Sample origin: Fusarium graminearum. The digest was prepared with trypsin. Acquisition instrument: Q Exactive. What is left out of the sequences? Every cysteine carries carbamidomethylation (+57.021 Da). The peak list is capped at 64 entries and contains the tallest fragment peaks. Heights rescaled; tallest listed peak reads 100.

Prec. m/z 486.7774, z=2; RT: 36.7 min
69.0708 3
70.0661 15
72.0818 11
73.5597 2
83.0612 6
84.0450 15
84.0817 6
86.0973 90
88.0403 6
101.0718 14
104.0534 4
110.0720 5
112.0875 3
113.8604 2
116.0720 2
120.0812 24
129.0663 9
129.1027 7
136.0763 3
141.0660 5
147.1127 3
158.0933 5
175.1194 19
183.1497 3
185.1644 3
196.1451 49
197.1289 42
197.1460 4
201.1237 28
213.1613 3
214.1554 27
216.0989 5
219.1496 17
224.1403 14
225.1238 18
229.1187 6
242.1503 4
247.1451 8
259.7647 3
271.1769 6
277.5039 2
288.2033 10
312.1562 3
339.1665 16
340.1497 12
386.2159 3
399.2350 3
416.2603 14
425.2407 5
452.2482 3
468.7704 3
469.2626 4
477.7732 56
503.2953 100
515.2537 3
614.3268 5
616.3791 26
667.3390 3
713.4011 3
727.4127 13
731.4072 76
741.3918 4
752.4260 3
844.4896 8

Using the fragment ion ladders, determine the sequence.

The neutral mass is 971.540 Da for the 2+ precursor at m/z 486.7774.

y series, read from the C-terminus, starting from water plus a proton (19.018):
y1 175.1194: +156.1016 = R
y2 288.2033: +113.0839 = L/I
y3 416.2603: +128.0570 = Q
y4 503.2953: +87.0350 = S
y5 616.3791: +113.0838 = L/I
y6 731.4072: +115.0281 = D
y7 844.4896: +113.0824 = L/I
MH+ exceeds the last y ion by 128.06, corresponding to Q

Match: QLDISQLR, calculated mass 971.540 Da. Caveat: nothing in these steps tells L from I.

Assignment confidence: 99%
Peak labels:
m/z 503.30: y4
m/z 86.10: immonium L/I
m/z 731.41: y6
m/z 477.77: parent-18(2+)
m/z 201.12: int. IS
m/z 214.16: a2
m/z 616.38: y5
m/z 175.12: y1
m/z 225.12: b2-17
m/z 339.17: b3-18
m/z 84.05: immonium Q-17
m/z 224.14: b2-18
m/z 101.07: a1
m/z 416.26: y3
m/z 340.15: b3-17
m/z 288.20: y2
m/z 844.49: y7
m/z 229.12: int. LD
m/z 271.18: y2-17
m/z 88.04: immonium D
m/z 158.09: y1-17
m/z 216.10: int. SQ
m/z 242.15: b2
m/z 452.25: b4-18
m/z 667.34: b6-18
m/z 399.24: y3-17
m/z 713.40: y6-18
m/z 112.09: immonium R-17